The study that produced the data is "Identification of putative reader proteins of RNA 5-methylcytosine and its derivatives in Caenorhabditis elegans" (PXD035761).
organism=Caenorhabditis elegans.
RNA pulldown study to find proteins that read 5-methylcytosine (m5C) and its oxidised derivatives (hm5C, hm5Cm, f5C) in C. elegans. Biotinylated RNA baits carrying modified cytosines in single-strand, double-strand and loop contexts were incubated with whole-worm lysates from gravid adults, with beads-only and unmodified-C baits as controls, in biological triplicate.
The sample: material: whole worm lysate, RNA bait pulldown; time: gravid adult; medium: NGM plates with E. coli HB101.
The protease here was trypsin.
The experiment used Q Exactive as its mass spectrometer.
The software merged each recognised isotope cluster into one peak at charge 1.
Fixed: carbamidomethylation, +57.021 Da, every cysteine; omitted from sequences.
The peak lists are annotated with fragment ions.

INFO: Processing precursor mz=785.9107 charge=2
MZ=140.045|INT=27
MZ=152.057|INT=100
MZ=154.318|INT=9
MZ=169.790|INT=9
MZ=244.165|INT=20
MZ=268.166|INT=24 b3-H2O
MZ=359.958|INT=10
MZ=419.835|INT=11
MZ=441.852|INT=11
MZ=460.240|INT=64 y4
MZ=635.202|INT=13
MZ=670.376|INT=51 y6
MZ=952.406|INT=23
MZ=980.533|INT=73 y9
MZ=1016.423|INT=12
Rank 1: ATLASM[+15.9949]PNVPLPSEK
Conf.: 0.60